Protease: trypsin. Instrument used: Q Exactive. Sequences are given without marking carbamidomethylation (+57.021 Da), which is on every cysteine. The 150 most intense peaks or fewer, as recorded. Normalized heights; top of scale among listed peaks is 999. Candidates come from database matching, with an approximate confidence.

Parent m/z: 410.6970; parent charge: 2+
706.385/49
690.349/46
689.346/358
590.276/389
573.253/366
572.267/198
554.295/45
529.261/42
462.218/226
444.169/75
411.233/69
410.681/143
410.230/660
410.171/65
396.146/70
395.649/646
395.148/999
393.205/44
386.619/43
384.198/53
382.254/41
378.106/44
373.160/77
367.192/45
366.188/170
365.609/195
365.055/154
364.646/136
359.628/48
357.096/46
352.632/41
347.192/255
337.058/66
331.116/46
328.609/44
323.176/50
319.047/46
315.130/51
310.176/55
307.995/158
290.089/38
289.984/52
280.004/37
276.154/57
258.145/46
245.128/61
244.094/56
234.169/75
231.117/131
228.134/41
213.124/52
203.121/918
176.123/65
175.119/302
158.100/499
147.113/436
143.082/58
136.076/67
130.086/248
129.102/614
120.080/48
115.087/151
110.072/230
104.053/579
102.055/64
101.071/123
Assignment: MVQDAEK (confident)
Molecular formula: C33H57N9O13S | Calculated mass: 819.3797 Da | Precursor error: -0.3 ppm | Explained intensity: 46% | Neutral mass: 819.379 Da
Identified fragments: 203.121 -> a(2) | 129.102 -> y(1)-H2O | 104.053 -> imm. M | 147.113 -> y(1) | 590.276 -> y(5) | 573.253 -> y(5)-NH3 | 689.346 -> y(6) | 347.192 -> y(3) | 130.086 -> y(1)-NH3 | 462.218 -> y(4) | 572.267 -> y(5)-H2O | 231.117 -> b(2) | 101.071 -> imm. Q | 444.169 -> QDAE internal | 102.055 -> imm. E | 276.154 -> y(2) | 244.094 -> QD internal | 315.130 -> QDA internal | 690.349 -> y(6) isotope | 258.145 -> y(2)-H2O | 228.134 -> VQ internal